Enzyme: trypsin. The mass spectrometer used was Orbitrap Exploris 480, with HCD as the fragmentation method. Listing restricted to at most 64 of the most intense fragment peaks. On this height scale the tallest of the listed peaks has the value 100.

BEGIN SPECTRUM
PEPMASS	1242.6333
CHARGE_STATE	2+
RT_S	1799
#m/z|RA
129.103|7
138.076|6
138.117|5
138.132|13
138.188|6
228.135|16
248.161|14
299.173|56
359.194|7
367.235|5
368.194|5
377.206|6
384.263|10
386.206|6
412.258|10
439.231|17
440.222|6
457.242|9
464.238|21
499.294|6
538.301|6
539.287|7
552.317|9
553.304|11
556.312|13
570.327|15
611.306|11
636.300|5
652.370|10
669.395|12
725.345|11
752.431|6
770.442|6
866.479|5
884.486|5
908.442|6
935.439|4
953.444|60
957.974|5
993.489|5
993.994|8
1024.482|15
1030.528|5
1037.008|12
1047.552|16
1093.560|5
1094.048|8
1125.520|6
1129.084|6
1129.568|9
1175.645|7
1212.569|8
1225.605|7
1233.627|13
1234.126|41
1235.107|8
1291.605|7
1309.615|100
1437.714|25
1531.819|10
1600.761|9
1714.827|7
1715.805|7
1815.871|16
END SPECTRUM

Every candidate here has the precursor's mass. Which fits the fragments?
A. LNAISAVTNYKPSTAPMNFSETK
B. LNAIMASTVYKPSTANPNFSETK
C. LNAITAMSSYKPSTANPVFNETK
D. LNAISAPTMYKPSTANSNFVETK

Candidate A.

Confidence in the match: confident
Labelled peaks: {"248.16": "y2", "377.21": "y3", "464.24": "y4", "611.31": "y5", "725.35": "y6", "953.44": "y8", "1024.48": "y9", "1125.52": "y10", "1212.57": "y11", "1309.62": "y12", "1437.71": "y13", "1600.76": "y14", "1714.83": "y15", "1815.87": "y16", "908.44": "y16++", "957.97": "y17++", "993.49": "y18++", "1037.01": "y19++", "1093.56": "y20++", "228.14": "b2", "299.17": "b3", "412.26": "b4", "499.29": "b5", "570.33": "b6", "669.40": "b7", "770.44": "b8", "884.49": "b9", "1047.55": "b10", "1175.65": "b11", "1531.82": "b15", "129.10": "y1-H2O", "359.19": "y3-H2O", "935.44": "y8-H2O", "1291.61": "y12-H2O", "552.32": "b6-H2O", "553.30": "b6-NH3", "652.37": "b7-NH3", "752.43": "b8-H2O", "866.48": "b9-H2O", "1030.53": "b10-NH3", "384.26": "a4", "1233.63": "prec-H2O++", "1234.13": "prec-NH3++", "386.21": "NAIS internal", "993.99": "y18++ 13C"}